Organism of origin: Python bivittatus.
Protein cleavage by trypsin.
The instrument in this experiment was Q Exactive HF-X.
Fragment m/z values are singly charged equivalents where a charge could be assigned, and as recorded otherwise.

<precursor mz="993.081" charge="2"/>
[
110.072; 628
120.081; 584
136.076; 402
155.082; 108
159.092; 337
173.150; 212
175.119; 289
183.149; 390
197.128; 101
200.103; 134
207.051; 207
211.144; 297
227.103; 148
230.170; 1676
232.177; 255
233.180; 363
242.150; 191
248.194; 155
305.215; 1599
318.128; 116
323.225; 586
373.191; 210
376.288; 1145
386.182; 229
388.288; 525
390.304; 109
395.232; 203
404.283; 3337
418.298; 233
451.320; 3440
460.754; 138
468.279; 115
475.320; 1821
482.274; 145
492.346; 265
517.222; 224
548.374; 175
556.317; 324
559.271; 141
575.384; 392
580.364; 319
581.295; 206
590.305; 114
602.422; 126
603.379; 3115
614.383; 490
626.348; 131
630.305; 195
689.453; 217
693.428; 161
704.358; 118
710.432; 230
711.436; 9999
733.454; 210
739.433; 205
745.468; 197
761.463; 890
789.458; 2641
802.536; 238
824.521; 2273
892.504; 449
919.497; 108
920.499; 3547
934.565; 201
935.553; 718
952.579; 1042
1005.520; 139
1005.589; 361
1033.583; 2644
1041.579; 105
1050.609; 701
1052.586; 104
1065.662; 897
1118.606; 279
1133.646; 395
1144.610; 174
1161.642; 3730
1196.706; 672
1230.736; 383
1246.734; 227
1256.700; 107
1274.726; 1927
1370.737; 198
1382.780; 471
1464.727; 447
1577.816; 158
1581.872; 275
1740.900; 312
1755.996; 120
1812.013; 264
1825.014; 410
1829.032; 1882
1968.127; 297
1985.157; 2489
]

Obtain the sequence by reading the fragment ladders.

From precursor m/z 993.081 and charge 2+, the neutral mass comes to 1984.147 Da.

Reading the y ions from the C-terminus, with water plus a proton (19.018) as the start:
y1 451.320: +432.302 = K(+304.21)
y2 614.383: +163.063 = Y
y3 711.436: +97.053 = P
y4 824.521: +113.085 = L/I
y5 952.579: +128.058 = Q
y6 1065.662: +113.083 = L/I
y7 1196.706: +131.044 = M
y8 1382.780: +186.074 = W
y10 1581.872: +199.092 = a mass that would fit A + Q
Between the last y ion and the whole peptide (MH+): 403.28 = V with the terminal +304.21

b series, N-terminal residue first, counted from a proton (1.007):
b1 404.283: +403.276 = V with the terminal +304.21
b2 475.320: +71.037 = A
b3 603.379: +128.059 = Q
b4 789.458: +186.079 = W
b5 920.499: +131.041 = M
b6 1033.583: +113.084 = L/I
b7 1161.642: +128.059 = Q
b8 1274.726: +113.084 = L/I
The whole peptide (MH+ - H2O) lies 692.42 above the last b ion, matching an unassigned stretch

The match is the peptide (tmtpro)-VAQWMIQLPYK(tmtpro). Its calculated mass is 1984.147 Da. Caveat: nothing in these steps tells L from I.

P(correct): 0.99
Fragment ions: 136.076 (Imm-Y), 159.092 (Imm-W), 183.149 (LP-CO internal), 200.103 (AQ internal), 211.144 (LP internal), 242.150 (IQ internal), 305.215 (whole tag), 318.128 (WM internal), 373.191 (MIQ internal), 376.288 (a1+), 386.182 (AQW internal), 404.283 (b1+), 451.320 (y1+), 468.279 (y5-NH3++), 475.320 (b2+), 517.222 (AQWM internal), 559.271 (QWMI internal), 575.384 (a3+), 603.379 (b3+), 614.383 (y2+), 693.428 (y3-H2O+), 711.436 (y3+), 761.463 (a4+), 789.458 (b4+), 824.521 (y4+), 892.504 (a5+), 920.499 (b5+), 935.553 (y5-NH3+), 952.579 (y5+), 1005.589 (a6+), 1033.583 (b6+), 1065.662 (y6+), 1133.646 (a7+), 1144.610 (b7-NH3+), 1161.642 (b7+), 1196.706 (y7+), 1246.734 (a8+), 1274.726 (b8+), 1382.780 (y8+), 1581.872 (y10+), 1985.157 (precursor+)